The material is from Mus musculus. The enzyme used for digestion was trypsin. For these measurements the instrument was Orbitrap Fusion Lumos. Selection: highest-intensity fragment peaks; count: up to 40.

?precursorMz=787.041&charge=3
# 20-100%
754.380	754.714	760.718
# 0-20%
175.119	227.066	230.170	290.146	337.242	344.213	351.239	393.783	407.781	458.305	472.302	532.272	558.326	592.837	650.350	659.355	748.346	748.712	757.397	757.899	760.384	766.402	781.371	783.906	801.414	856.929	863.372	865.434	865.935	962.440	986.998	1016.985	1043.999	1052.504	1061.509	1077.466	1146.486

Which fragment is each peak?
- 175.119: y1 +R
- 290.146: y2 +D
- 532.272: y4 +LE
- 748.346: y6 +SE
- 863.372: y7 +D
- 962.440: y8 +V
- 1077.466: y9 +D
- 344.213: b1 +[TMT6plex]-N
- 351.239: b2++ +K[TMT6plex]
- 407.781: b3++ +L
- 472.302: b4++ +E
- 558.326: b6++ +GD
- 1146.486: y10-H3PO4
- 592.837: b7-H3PO4++
- 650.350: b8-H3PO4++
- 757.397: b10-H3PO4++
- 865.434: b12-H3PO4++
- 754.380: precursor-H3PO4+++
- 781.371: precursor-NH3+++
- 230.170: whole tag
- 757.899: b10-H3PO4++ isotope
- 865.935: b12-H3PO4++ isotope

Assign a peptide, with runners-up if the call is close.
#1 [TMT6plex]-NK[TMT6plex]LEGDS[Phospho]DVDSELEDR, probability 99%

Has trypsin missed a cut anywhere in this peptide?
1 (after K2).

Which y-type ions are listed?
y1, y2, y4, y6, y7, y8 and y9.

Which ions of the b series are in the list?
b1, b2, b3, b4 and b6.

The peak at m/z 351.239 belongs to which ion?
The ion b2++ accounts for m/z 351.239: the first 2 residues (NK), charge 2+.